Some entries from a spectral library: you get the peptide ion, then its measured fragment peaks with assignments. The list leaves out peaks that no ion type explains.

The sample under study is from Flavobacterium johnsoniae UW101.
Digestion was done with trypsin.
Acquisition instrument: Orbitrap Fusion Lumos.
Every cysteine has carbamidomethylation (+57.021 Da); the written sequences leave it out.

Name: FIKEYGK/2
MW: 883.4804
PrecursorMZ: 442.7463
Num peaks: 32
101.1068 2 immonium K
120.0802 99 immonium F
129.1017 43 y1-H2O
130.0857 10 y1-NH3
136.0752 2 immonium Y
147.1122 12 y1
186.1231 6 y2-H2O
204.1337 17 y2
233.1643 89 a2
240.1337 6 int KE-H2O
242.1858 3 int IK
258.1442 3 int KE
261.1589 6 b2
265.1179 2 int EY-CO
275.1021 3 int EY-H2O
293.1126 2 int EY
304.1574 4 y5-NH3^2
312.6707 5 y5^2
349.1866 3 y3-H2O
367.1967 46 y3
369.2124 8 y6^2
371.2281 2 int IKE
403.1964 4 int KEY-H2O
421.2070 9 int KEY
478.2282 22 y4-H2O
496.2389 35 y4
500.2854 2 b4-H2O
518.2961 6 b4
606.3226 14 y5-H2O
624.3333 100 y5
719.4072 3 y6-H2O
737.4164 26 y6
Reliability: 0.99

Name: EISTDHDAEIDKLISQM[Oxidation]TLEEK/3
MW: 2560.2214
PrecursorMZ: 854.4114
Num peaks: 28
215.1384 100 a2
243.1333 11 b2
244.1287 29 int DK
258.1443 24 y2-H2O
276.1548 20 y2
312.1546 11 b3-H2O
405.1971 17 y3
619.3283 18 y5
702.3646 14 y6-CH4SO
725.3471 10 b13-H2O^2
725.8492 17 b13-H2O^2 13C
780.3154 13 b7-H2O
798.3204 13 b7
851.3529 15 b8-H2O
869.3608 19 b8
894.4199 16 y7
917.4555 62 y8-CH4SO
980.3948 45 b9-H2O
981.4518 57 y8
998.4041 41 b9
1030.5394 37 y9-CH4SO
1093.4790 20 b10-H2O
1094.5291 32 y9
1111.4871 37 b10
1143.6201 19 y10-CH4SO
1207.6158 16 y10
1208.5065 29 b11-H2O
1226.5168 48 b11
Reliability: 0.99

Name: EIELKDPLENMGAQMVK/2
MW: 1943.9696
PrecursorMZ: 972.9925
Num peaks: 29
215.1387 47 a2
225.1230 32 b2-H2O
242.1862 19 int LK
243.1335 36 b2
246.1807 9 y2
326.1712 8 int DPL
354.1654 25 b3-H2O
357.2130 12 int LKD
372.1764 45 b3
377.2214 11 y3
388.1664 5 int MGAQ
454.2303 6 int PLEN
486.2575 9 int ELKD
505.2808 8 y4
576.3165 5 y5
609.3074 5 y11^2
633.3401 18 y6
710.3721 22 b6-H2O
728.3831 24 b6
764.3793 16 y7
878.4213 17 y8
1007.4620 14 y9
1067.5621 5 b9
1200.5802 11 y11-NH3
1217.6011 100 y11
1314.6182 7 y12-H2O
1315.6055 7 y12-NH3
1332.6257 53 y12
1460.7219 24 y13
Reliability: 0.99